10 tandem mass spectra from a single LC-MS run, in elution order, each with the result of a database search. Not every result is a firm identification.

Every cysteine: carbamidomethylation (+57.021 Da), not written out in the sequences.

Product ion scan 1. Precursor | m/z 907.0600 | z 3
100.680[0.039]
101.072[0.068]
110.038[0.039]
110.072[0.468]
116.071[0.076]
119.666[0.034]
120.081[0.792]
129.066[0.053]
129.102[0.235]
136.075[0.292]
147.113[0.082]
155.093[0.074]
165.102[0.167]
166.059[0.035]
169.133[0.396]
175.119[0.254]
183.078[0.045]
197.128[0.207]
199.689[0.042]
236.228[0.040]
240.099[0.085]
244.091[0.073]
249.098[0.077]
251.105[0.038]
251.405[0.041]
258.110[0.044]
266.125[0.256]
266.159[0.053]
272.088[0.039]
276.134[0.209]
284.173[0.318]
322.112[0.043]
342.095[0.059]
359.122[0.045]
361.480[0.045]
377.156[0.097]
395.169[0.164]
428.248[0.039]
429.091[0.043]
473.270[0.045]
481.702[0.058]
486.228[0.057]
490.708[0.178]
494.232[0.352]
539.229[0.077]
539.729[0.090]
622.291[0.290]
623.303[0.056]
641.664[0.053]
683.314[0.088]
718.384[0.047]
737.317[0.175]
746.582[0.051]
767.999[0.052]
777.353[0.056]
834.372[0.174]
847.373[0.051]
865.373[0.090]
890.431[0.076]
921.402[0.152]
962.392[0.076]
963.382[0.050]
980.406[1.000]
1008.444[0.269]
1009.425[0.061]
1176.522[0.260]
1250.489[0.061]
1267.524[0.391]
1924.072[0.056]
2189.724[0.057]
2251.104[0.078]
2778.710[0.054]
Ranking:
1) HQEVQDQDPVFQGSDSSGYQSDHK at M+1 (prob. 0.90)
Monoisotopic mass: 2717.1590 Da
Share of listed intensity explained: 80%
Protein's organism: Homo sapiens
Interpreted peaks:
101.07 → immonium Q
110.07 → immonium H
120.08 → immonium F
129.10 → y1-H2O
136.08 → immonium Y
147.11 → y1
169.13 → PV-CO internal
197.13 → PV internal
240.10 → QE-H2O internal
244.09 → QD internal
249.10 → b2-NH3
258.11 → QE internal
266.13 → b2
266.16 → y2-H2O
276.13 → FQ internal
284.17 → y2
359.12 → DQD internal
377.16 → b3-H2O
395.17 → b3
481.70 → b8-H2O 2+
486.23 → y4
490.71 → b8 2+
494.23 → b4
539.23 → b9 2+
539.73 → b9 2+ isotope
622.29 → b5
737.32 → b6
777.35 → y6
834.37 → y7
847.37 → b7-H2O
865.37 → b7
921.40 → y8
962.39 → b8-H2O
963.38 → b8-NH3
980.41 → b8
1008.44 → y9
1176.52 → b10
1250.49 → y12-NH3
1267.52 → y12

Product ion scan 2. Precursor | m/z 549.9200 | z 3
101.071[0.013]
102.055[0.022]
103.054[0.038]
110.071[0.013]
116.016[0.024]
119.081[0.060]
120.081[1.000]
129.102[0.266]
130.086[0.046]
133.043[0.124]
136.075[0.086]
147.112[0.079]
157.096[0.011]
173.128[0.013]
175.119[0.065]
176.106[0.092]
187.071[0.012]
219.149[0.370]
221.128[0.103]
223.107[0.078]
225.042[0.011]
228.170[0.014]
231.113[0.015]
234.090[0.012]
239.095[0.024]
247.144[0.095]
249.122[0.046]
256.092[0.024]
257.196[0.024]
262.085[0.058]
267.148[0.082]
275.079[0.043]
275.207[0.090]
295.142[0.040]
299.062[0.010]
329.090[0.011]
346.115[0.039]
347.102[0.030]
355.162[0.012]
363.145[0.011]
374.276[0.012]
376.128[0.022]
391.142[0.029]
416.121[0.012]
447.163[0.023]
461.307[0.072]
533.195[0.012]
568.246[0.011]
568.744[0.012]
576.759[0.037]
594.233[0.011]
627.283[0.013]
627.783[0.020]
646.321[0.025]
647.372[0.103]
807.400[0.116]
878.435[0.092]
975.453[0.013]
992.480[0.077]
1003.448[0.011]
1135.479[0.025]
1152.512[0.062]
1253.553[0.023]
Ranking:
1) VFFTCNACGESVKK at M+1 (prob. 0.90)
Monoisotopic mass: 1645.7592 Da
Share of listed intensity explained: 83%
Protein's organism: Homo sapiens
Interpreted peaks:
102.06 → immonium E
120.08 → immonium F
129.10 → y1-H2O
130.09 → y1-NH3
133.04 → immonium C(cam)
147.11 → y1
187.07 → GE internal
219.15 → a2
221.13 → FT-CO internal
228.17 → VK internal
231.11 → FT-H2O internal
234.09 → TC-CO internal
247.14 → b2
249.12 → FT internal
257.20 → y2-H2O
262.09 → TC internal
267.15 → FF-CO internal
275.08 → CN internal
275.21 → y2
295.14 → FF internal
329.09 → CGE-H2O internal
346.12 → CNA internal
347.10 → CGE internal
374.28 → y3
376.13 → TCN internal
447.16 → TCNA internal
461.31 → y4
568.25 → y10-NH3 2+
568.74 → y10-NH3 2+ isotope
576.76 → y10 2+
627.28 → y11 2+
627.78 → y11 2+ isotope
647.37 → y6
807.40 → y7
878.44 → y8
975.45 → y9-NH3
992.48 → y9
1135.48 → y10-NH3
1152.51 → y10
1253.55 → y11

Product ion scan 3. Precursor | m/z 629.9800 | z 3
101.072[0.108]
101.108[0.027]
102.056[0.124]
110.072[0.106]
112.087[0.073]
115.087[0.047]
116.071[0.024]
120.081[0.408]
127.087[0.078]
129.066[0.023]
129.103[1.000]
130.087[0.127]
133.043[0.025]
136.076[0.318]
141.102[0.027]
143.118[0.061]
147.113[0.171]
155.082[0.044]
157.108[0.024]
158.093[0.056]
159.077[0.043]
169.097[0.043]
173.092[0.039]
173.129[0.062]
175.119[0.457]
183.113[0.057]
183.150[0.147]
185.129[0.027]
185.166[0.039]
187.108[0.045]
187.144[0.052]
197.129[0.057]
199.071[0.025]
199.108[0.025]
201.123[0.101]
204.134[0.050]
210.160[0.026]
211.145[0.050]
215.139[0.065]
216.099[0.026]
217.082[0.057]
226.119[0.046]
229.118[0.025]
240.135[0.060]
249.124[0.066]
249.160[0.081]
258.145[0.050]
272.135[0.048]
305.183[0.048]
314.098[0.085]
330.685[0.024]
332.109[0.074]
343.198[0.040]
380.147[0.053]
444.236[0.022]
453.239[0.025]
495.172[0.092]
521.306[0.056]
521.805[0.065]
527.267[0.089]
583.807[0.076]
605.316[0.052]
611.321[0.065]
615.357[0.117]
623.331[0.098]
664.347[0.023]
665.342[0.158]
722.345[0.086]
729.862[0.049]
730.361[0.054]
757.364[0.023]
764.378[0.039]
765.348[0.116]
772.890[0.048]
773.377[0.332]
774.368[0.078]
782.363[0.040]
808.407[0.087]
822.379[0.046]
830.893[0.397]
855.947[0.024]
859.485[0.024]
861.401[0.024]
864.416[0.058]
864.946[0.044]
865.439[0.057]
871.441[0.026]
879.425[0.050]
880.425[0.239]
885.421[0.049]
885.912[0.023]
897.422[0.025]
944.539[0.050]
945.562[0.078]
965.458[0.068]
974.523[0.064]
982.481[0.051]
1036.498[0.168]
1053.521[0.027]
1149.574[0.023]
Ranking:
1) KVDSEYIATVCGSFRR (prob. 0.90)
Monoisotopic mass: 1886.9309 Da
Mass error: -6.7 ppm
Share of listed intensity explained: 51%
Protein's organism: Homo sapiens
Interpreted peaks:
101.11 → a1
102.06 → immonium E
112.09 → immonium R-NH3
120.08 → immonium F
133.04 → immonium C(cam)
136.08 → immonium Y
155.08 → AT-H2O internal
157.11 → y1-H2O
158.09 → y1-NH3
173.09 → AT internal
173.13 → TV-CO internal
175.12 → y1
183.11 → TV-H2O internal
185.13 → IA internal
199.07 → SE-H2O internal
201.12 → TV internal
210.16 → b2-H2O
211.15 → b2-NH3
217.08 → SE internal
314.10 → DSE-H2O internal
332.11 → DSE internal
343.20 → b3
380.15 → SEY internal
495.17 → DSEY internal
527.27 → y9 2+
583.81 → y10 2+
605.32 → y5-NH3
665.34 → y11 2+
729.86 → y12 2+
730.36 → y12 2+ isotope
764.38 → y13-H2O 2+
765.35 → y6-NH3
773.38 → y13 2+
822.38 → y14-NH3 2+
830.89 → y14 2+
864.42 → y7-NH3
880.43 → y15 2+
965.46 → y8-NH3
982.48 → y8
1036.50 → y9-NH3
1053.52 → y9
1149.57 → y10-NH3

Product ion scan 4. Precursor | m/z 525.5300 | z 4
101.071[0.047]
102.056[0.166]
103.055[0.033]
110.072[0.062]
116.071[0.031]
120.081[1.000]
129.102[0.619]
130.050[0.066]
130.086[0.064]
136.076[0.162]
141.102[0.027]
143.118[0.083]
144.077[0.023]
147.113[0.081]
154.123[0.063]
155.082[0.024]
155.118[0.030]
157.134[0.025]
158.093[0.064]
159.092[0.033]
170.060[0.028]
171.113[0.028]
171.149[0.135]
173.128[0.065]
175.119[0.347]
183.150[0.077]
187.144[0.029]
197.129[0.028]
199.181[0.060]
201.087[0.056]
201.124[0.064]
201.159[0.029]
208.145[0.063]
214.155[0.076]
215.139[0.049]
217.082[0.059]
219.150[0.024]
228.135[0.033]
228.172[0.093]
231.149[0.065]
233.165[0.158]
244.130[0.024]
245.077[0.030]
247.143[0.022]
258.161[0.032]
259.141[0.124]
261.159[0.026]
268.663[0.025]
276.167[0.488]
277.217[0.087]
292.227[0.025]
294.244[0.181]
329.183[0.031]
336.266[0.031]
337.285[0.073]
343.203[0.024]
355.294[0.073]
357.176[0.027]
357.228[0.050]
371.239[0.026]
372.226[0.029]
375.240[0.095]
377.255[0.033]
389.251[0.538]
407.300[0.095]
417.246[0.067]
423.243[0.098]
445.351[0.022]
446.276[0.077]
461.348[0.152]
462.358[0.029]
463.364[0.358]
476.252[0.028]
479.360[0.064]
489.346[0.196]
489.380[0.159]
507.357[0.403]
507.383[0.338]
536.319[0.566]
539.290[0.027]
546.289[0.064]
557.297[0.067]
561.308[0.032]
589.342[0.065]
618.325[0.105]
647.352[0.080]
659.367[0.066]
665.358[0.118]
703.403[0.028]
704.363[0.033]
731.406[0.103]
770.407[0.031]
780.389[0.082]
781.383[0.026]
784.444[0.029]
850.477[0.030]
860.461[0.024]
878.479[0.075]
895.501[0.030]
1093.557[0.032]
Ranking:
1) KFVADGIFKAELN(deam)EFLTR (prob. 0.90)
Monoisotopic mass: 2098.1099 Da
Mass error: -9.0 ppm
Share of listed intensity explained: 49%
Protein's organism: Homo sapiens
Interpreted peaks:
102.06 → immonium E
120.08 → immonium F
143.12 → VA-CO internal
158.09 → y1-NH3
171.11 → VA internal
175.12 → y1
187.14 → LT-CO internal
197.13 → LT-H2O internal
201.09 → AE internal
215.14 → LT internal
217.08 → N(deam)E-CO internal
219.15 → FV-CO internal
233.17 → IF-CO internal
245.08 → N(deam)E internal
247.14 → FV internal
258.16 → b2-H2O
259.14 → b2-NH3
261.16 → IF internal
268.66 → y4 2+
276.17 → b2
329.18 → KAE internal
357.18 → ADGI internal
357.23 → b3-H2O
371.24 → y3-H2O
372.23 → y3-NH3
375.24 → b3
389.25 → y3
446.28 → b4
476.25 → FKAE internal
536.32 → y4
561.31 → b5
618.33 → b6
647.35 → y5-H2O
665.36 → y5
731.41 → b7
780.39 → y6
850.48 → a8
860.46 → b8-H2O
878.48 → b8
1093.56 → y9

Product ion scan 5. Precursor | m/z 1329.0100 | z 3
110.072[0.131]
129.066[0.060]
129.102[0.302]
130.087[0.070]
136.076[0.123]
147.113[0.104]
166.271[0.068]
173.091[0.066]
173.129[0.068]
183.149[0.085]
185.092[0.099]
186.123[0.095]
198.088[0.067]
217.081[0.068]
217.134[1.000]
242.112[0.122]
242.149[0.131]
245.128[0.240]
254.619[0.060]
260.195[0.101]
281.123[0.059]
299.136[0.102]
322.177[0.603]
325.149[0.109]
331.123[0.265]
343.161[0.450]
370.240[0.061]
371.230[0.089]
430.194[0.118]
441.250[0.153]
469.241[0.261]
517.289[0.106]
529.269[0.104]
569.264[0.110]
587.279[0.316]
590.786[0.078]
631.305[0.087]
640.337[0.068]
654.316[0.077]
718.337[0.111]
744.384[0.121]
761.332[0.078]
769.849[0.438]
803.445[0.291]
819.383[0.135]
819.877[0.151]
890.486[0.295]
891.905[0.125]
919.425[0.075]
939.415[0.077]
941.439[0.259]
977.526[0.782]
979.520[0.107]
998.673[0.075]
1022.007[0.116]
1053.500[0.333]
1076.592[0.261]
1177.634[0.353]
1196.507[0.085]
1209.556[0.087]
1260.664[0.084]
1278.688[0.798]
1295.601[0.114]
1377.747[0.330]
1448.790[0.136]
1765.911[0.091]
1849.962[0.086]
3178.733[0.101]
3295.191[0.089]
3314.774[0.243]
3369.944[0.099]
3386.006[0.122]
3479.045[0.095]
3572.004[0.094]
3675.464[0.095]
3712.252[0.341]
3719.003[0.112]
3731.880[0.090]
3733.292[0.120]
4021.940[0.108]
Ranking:
1) QIPFPSGTPLHANSMVSENVIQ(deam)STAVTTVSSGTKEQIK (prob. 0.65)
2) QIPFPSGTPLHANSMVSEN(deam)VIQSTAVTTVSSGTKEQIK (prob. 0.10)
3) QIPFPSGTPLHAN(deam)SMVSENVIQSTAVTTVSSGTKEQIK (prob. 0.10)
Same sequence; the site is what is uncertain.
Protein's organism: Homo sapiens
Interpreted peaks (top candidate):
110.07 → immonium H
129.10 → y1-H2O
130.09 → y1-NH3
147.11 → y1
242.11 → PSG internal
242.15 → b2
260.20 → y2
322.18 → b3-NH3
325.15 → ENV-H2O internal
331.12 → SEN internal
343.16 → ENV internal
371.23 → y3-NH3
430.19 → VSEN internal
469.24 → b4-NH3
517.29 → y4
587.28 → PFPSGT internal
890.49 → y8
977.53 → y9
1076.59 → y10
1177.63 → y11
1260.66 → y12-H2O
1278.69 → y12
1377.75 → y13
1448.79 → y14
1765.91 → y17

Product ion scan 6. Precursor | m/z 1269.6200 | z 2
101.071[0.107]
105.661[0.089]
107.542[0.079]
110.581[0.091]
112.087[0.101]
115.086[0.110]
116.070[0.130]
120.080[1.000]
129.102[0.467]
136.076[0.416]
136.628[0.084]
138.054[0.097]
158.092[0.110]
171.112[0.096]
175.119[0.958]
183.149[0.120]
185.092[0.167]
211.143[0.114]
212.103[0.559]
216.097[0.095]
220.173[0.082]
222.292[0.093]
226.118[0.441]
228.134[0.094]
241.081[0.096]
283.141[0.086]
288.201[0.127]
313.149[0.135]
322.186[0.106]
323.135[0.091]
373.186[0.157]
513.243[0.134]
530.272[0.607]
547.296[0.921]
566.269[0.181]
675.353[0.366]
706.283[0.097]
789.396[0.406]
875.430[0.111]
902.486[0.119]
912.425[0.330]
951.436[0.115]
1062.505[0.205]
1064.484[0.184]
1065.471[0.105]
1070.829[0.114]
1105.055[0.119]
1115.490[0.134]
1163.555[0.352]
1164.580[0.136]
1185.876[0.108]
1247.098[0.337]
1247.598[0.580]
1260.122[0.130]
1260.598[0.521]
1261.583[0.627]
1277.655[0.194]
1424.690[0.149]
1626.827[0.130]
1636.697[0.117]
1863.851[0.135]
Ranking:
1) QAFPNTNRWFLTCINQPQFR (prob. 0.90)
Monoisotopic mass: 2537.2386 Da
Mass error: -5.2 ppm
Share of listed intensity explained: 51%
Protein's organism: Homo sapiens
Interpreted peaks:
101.07 → a1
112.09 → immonium R-NH3
120.08 → immonium F
158.09 → y1-NH3
175.12 → y1
212.10 → PN internal
216.10 → NT internal
226.12 → QP internal
228.13 → IN internal
313.15 → PNT internal
322.19 → y2
373.19 → PQF internal
530.27 → y4-NH3
547.30 → y4
675.35 → y5
789.40 → y6
875.43 → b14 2+
902.49 → y7
912.43 → b8-NH3
1062.51 → y8
1163.56 → y9

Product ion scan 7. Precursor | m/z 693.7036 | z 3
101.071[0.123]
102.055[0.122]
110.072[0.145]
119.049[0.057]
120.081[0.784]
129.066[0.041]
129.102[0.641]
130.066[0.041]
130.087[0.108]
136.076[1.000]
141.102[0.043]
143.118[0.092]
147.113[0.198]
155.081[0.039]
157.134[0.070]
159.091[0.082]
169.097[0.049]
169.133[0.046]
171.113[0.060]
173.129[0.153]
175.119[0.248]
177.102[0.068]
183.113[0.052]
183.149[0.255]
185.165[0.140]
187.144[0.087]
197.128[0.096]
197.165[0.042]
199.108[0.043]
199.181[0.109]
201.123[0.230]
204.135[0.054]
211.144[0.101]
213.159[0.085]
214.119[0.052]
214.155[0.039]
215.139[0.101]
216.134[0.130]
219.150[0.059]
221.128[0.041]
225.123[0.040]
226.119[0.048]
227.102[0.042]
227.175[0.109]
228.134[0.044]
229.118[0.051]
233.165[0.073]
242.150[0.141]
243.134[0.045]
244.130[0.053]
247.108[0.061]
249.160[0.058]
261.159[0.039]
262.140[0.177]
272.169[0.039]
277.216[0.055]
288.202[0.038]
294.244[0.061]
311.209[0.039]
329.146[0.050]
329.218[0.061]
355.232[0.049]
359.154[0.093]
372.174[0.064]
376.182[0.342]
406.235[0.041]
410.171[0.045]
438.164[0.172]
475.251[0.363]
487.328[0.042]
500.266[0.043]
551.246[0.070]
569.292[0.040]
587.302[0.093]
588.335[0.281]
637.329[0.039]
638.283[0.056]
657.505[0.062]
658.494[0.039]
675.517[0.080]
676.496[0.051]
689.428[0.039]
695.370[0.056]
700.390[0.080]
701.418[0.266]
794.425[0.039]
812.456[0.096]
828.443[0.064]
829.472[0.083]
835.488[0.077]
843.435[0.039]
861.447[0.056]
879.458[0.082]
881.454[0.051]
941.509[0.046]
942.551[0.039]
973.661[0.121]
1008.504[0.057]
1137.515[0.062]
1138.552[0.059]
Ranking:
1) (pyro)-QYYLSKIEELQLIVNDK (prob. 0.99)
Monoisotopic mass: 2078.0936 Da
Mass error: -2.2 ppm
Share of listed intensity explained: 46%
Protein's organism: Homo sapiens
Interpreted peaks:
101.07 → immonium Q
102.06 → immonium E
129.10 → y1-H2O
130.09 → y1-NH3
136.08 → immonium Y
147.11 → y1
244.13 → y2-H2O
247.11 → a2
262.14 → y2
311.21 → LSK-H2O internal
329.15 → VND internal
329.22 → LSK internal
355.23 → LQL internal
359.15 → y3-NH3
372.17 → IEE internal
376.18 → y3
406.24 → y7-H2O 2+
410.17 → a3
438.16 → b3
475.25 → y4
551.25 → b4
588.34 → y5
638.28 → b5
701.42 → y6
794.43 → b13-NH3 2+
812.46 → y7-NH3
829.47 → y7
861.45 → b7-H2O
879.46 → b7
942.55 → y8
1008.50 → b8

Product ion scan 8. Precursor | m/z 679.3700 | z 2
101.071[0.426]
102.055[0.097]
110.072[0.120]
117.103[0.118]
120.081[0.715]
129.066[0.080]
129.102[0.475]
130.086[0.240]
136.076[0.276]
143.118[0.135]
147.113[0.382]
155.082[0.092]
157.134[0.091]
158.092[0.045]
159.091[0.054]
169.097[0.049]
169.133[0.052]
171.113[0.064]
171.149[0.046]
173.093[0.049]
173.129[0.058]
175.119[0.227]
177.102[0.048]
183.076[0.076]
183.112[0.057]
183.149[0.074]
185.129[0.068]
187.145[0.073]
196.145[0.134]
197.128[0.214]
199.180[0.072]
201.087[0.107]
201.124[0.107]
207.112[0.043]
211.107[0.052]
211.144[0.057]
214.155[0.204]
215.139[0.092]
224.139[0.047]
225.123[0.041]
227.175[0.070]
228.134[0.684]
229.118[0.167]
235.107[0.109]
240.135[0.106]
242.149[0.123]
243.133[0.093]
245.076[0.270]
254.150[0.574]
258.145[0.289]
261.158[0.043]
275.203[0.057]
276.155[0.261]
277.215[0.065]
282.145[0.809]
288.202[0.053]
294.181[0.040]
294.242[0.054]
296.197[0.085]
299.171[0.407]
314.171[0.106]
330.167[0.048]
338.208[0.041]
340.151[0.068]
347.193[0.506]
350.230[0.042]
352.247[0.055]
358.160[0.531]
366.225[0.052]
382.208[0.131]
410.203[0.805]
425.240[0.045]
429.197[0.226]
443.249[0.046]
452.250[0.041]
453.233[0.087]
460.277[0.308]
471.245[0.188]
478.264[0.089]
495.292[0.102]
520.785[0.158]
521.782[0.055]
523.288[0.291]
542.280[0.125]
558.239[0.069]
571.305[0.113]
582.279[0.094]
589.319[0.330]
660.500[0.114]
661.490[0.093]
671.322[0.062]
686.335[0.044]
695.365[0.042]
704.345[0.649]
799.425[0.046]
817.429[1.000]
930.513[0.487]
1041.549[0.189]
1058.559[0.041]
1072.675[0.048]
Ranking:
1) Q(deam)AVQILDELAEK (prob. 0.55)
2) QAVQILDELAEK at M+1 (prob. 0.30)
Deamidation and a 13C precursor both add about 1 Da.
Protein's organism: Homo sapiens
Interpreted peaks (top candidate):
101.07 → immonium Q
102.06 → a1
129.10 → y1-H2O
130.09 → y1-NH3
143.12 → AV-CO internal
147.11 → y1
157.13 → LA-CO internal
171.11 → AV internal
173.09 → a2
183.08 → b2-H2O
185.13 → LA internal
199.18 → IL-CO internal
201.09 → b2
201.12 → LD-CO internal
214.16 → QI-CO internal
215.14 → EL-CO internal
225.12 → EL-H2O internal
227.18 → IL internal
228.13 → VQ internal
229.12 → LD internal
242.15 → QI internal
243.13 → EL internal
245.08 → DE internal
258.15 → y2-H2O
276.16 → y2
282.15 → b3-H2O
299.17 → AVQ internal
314.17 → ELA internal
330.17 → y3-NH3
340.15 → LDE-H2O internal
347.19 → y3
358.16 → LDE internal
410.20 → b4-H2O
429.20 → DELA internal
443.25 → y4-NH3
460.28 → y4
471.25 → ILDE internal
520.79 → y9-H2O 2+
523.29 → b5-H2O
571.31 → y5-H2O
589.32 → y5
686.34 → y6-H2O
704.35 → y6
799.43 → y7-H2O
817.43 → y7
930.51 → y8
1041.55 → y9-NH3

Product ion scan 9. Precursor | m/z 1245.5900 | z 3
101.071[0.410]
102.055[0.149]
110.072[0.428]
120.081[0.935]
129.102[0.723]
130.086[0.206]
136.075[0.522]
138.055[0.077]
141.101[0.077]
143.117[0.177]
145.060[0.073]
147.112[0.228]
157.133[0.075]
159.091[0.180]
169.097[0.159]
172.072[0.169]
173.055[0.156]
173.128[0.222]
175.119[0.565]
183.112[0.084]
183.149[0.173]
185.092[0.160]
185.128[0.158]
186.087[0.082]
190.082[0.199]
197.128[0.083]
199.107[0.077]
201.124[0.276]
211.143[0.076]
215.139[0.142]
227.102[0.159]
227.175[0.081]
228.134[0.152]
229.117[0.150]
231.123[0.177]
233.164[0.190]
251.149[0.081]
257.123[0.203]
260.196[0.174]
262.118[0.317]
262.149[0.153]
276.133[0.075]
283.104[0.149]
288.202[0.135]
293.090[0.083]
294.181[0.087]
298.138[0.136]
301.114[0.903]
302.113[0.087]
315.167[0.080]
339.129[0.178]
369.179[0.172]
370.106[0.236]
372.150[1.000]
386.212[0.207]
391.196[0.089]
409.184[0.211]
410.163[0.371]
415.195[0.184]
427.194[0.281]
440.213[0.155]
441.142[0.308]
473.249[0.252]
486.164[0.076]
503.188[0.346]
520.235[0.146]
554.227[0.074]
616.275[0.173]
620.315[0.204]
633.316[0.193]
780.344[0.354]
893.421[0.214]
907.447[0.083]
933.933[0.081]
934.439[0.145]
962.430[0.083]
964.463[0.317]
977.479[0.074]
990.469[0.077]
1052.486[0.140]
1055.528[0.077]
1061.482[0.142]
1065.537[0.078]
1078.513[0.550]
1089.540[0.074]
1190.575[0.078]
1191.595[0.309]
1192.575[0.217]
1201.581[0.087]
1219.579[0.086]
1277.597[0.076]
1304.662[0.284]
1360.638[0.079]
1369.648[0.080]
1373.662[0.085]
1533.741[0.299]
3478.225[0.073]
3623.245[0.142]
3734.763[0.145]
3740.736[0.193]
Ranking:
1) DGQAMLWDLN(deam)EGKHLYTLDGGDIINALCFSPNR (prob. 0.85)
2) DGQAMLWDLNEGKHLYTLDGGDIINALCFSPNR at M+1 (prob. 0.15)
Deamidation and a 13C precursor both add about 1 Da.
Monoisotopic mass: 3733.7505 Da
Mass error: -0.6 ppm
Share of listed intensity explained: 56%
Protein's organism: Homo sapiens
Interpreted peaks (top candidate):
101.07 → immonium Q
102.06 → immonium E
110.07 → immonium H
120.08 → immonium F
136.08 → immonium Y
145.06 → a2
157.13 → AL-CO internal
159.09 → immonium W
173.06 → b2
175.12 → y1
185.09 → SP internal
185.13 → AL internal
186.09 → GQ internal
197.13 → TL-H2O internal
201.12 → DL-CO internal
215.14 → TL internal
227.18 → II internal
228.13 → IN internal
229.12 → DL internal
251.15 → HL internal
257.12 → GQA internal
283.10 → b3-H2O
301.11 → b3
302.11 → WD internal
315.17 → EGK internal
372.15 → b4
386.21 → y3
415.20 → LWD internal
473.25 → y4
486.16 → b5-NH3
503.19 → b5
616.28 → b6
620.32 → y5
780.34 → y6
893.42 → y7
964.46 → y8
1061.48 → y9-NH3
1078.51 → y9
1191.60 → y10
1304.66 → y11
1533.74 → y14
3734.76 → prec

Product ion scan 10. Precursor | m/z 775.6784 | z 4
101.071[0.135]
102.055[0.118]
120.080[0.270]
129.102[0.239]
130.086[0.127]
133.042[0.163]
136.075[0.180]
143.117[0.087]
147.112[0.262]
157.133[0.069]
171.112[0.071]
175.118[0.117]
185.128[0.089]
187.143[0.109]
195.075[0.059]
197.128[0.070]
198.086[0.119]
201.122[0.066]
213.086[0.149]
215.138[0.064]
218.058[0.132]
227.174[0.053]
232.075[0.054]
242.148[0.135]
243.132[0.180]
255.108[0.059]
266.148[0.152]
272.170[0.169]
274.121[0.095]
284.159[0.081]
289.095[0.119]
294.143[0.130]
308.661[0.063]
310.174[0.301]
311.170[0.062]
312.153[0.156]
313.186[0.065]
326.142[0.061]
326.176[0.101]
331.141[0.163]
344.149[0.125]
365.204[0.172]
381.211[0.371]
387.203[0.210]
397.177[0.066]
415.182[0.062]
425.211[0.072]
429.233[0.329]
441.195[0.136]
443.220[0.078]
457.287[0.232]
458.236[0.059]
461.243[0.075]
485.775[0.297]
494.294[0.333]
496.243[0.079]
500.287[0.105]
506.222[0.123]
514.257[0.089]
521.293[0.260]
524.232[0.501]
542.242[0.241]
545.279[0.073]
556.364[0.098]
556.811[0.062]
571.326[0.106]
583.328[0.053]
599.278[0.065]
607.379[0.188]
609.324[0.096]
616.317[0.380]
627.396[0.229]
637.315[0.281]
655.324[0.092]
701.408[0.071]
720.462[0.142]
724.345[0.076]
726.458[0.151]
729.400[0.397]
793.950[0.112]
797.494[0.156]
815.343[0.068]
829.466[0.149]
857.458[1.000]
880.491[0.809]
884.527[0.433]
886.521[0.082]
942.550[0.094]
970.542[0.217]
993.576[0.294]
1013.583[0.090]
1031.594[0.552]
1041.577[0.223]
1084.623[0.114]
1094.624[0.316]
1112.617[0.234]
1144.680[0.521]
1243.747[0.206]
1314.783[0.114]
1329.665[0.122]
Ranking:
1) (ac)-AFRQALQLAACGLAGGSAAVLFSAVAVGKPR (prob. 0.99)
Monoisotopic mass: 3098.6811 Da
Mass error: +1.1 ppm
Share of listed intensity explained: 51%
Protein's organism: Homo sapiens
Interpreted peaks:
101.07 → immonium Q
120.08 → immonium F
133.04 → immonium C(cam)
143.12 → GL-CO internal
157.13 → AL-CO internal
171.11 → GL internal
175.12 → y1
185.13 → AL internal
218.06 → CG internal
232.08 → AC internal
242.15 → LQ internal
272.17 → y2
289.10 → ACG internal
308.66 → b5 2+
313.19 → QAL internal
331.14 → CGL internal
365.20 → b6 2+
429.23 → b7 2+
457.29 → y4
485.78 → b8 2+
521.29 → b9 2+
545.28 → b4
556.81 → b10 2+
616.32 → b5
627.40 → y6
701.41 → a6
726.46 → y7
729.40 → b6
793.95 → y17 2+
797.49 → y8
829.47 → y18 2+
857.46 → b7
884.53 → y9
942.55 → a8
970.54 → b8
1013.58 → y10-H2O
1031.59 → y10
1041.58 → b9
1084.62 → a10
1112.62 → b10
1144.68 → y11
1243.75 → y12
1314.78 → y13
1329.67 → b12

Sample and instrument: Sample species: Homo sapiens. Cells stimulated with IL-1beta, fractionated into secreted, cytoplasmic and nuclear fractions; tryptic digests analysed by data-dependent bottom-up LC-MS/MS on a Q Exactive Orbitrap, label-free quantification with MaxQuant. Sample conditions: strain: HUVEC (primary human umbilical vein endothelial cells); material: endothelial cells; treatment: interleukin 1-beta; extract: nuclear protein fraction; method: label-free DDA, Q Exactive. Digestion of the proteins employed trypsin. Frag. method: HCD.